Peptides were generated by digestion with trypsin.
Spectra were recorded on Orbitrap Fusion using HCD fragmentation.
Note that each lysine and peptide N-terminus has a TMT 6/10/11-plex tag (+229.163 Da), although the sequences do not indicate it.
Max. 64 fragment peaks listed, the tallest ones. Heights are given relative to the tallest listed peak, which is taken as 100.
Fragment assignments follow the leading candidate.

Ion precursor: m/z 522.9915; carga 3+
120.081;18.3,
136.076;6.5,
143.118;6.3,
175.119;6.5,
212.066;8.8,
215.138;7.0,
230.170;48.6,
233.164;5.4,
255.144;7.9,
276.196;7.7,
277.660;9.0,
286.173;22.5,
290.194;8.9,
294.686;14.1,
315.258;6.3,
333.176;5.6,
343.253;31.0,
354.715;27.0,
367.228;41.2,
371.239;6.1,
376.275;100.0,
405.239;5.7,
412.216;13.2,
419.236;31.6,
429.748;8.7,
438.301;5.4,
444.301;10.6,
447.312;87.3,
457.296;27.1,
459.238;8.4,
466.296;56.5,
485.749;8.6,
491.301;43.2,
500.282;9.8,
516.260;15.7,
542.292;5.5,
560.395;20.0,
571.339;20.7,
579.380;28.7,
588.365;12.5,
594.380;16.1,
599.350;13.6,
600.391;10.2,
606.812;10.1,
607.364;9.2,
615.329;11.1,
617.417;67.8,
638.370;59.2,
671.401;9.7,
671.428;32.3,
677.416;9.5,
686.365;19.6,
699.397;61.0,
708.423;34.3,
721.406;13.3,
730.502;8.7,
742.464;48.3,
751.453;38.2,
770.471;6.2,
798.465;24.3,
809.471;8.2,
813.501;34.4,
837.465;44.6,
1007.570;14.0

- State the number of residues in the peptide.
  The peptide has 10 residues.

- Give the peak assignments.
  {"376.275": "y1", "447.312": "y2", "560.395": "y3", "617.417": "y4", "730.502": "y5", "367.228": "b1", "466.296": "b2", "579.380": "b3", "290.194": "b3++", "708.423": "b4", "354.715": "b4++", "837.465": "b5", "419.236": "b5++", "1007.570": "b7", "600.391": "y4-NH3", "438.301": "a2", "809.471": "a5", "230.170": "cleaved tag"}

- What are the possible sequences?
  HVLEELGLAK
Posterior probability: 0.99
Lower-ranked matches: none

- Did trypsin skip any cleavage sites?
  The peptide contains none.

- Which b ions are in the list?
  b1, b2, b3, b4, b5 and b7.